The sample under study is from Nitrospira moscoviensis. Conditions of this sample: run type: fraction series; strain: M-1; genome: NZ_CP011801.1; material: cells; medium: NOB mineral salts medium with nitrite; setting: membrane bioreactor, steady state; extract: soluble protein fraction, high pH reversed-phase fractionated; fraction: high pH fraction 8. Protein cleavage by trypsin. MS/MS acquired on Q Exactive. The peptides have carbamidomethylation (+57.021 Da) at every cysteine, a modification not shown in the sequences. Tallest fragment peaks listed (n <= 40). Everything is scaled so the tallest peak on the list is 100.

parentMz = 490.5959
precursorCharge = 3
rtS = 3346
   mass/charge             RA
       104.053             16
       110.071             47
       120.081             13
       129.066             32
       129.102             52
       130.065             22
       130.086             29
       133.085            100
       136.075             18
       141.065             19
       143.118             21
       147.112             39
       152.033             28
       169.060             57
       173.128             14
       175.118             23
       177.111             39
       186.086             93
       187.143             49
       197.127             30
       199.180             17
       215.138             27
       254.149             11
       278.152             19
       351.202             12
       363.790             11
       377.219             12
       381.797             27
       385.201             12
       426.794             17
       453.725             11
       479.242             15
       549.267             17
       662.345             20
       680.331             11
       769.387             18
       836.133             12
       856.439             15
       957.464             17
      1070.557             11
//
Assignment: GQLTLTGHLGDVMK
Reliability: 99%
Error: -3.3 ppm; Matched intensity: 41%; Backbone bonds with an ion: 8 of 13; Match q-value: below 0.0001; Protein: Lon protease (lon, A0A0K2GGH6); Protein's organism: Nitrospira moscoviensis
Peak assignments:
immonium M: 104.05
immonium H: 110.07
y1-H2O+: 129.10
y1-NH3+: 130.09
y1+: 147.11
b2-NH3+: 169.06
b2+: 186.09
y2+: 278.15
y3+: 377.22
y9++: 479.24
y5+: 549.27
y6+: 662.35
y10+: 1070.56